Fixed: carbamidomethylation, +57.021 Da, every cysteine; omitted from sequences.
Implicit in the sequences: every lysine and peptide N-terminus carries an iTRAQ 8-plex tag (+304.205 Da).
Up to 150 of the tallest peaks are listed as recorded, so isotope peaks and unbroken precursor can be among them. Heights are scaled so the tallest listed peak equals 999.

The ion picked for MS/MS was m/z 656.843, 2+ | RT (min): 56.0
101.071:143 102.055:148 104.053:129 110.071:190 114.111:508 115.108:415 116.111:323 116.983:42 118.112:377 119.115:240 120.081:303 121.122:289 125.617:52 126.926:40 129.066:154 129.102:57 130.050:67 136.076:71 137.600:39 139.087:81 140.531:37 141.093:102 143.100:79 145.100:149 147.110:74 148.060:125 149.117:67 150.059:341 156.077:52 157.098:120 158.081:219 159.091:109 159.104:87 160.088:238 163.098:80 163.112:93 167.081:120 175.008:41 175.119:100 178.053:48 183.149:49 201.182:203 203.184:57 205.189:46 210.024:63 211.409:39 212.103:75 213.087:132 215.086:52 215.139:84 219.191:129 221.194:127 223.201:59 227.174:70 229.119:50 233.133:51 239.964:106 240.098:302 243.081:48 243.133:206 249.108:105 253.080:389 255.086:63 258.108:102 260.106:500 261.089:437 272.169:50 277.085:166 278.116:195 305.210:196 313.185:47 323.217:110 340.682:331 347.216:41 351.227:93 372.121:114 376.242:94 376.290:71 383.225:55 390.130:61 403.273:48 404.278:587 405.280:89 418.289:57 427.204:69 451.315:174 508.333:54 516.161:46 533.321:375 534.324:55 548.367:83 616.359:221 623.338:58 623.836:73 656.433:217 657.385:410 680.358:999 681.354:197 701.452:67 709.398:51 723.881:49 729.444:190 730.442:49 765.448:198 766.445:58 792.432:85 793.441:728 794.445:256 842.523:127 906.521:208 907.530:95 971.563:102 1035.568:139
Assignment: VEM(ox)ILEQM (prob. 0.99)
Mods: oxidation on M3
Monoisotopic mass: 1311.6721 Da
Bond coverage: 7 of 7
Measured neutral mass: 1311.671 Da
Peptide ends: one end was not made by the enzyme
Residues whose order the peaks leave open: none
Fragment ions: 150.059 [y1], 278.116 [y2], 404.278 [b1], 533.321 [b2], 680.358 [b3], 793.441 [b4], 906.521 [b5], 1035.568 [b6], 260.106 [y2-H2O], 261.089 [y2-NH3], 390.130 [y3-NH3], 616.359 [b3-CH4SO], 729.444 [b4-CH4SO], 842.523 [b5-CH4SO], 971.563 [b6-CH4SO], 765.448 [a4], 101.071 [Imm-Q], 102.055 [Imm-E], 104.053 [Imm-M], 305.210 [whole tag], 114.111 [reporter], 115.108 [reporter], 116.111 [reporter], 118.112 [reporter], 119.115 [reporter], 121.122 [reporter], 405.280 [b1+i], 534.324 [b2+i], 730.442 [b4-CH4SO+i], 766.445 [a4+i], 794.445 [b4+i], 907.530 [b5+i]

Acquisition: The sample material stems from Penaeus vannamei. Recorded for this sample: material: hepatopancreas; treatment: white spot syndrome virus infection; time: 12 h post infection. Proteins were cut into peptides with trypsin. For these measurements the instrument was Q Exactive HF.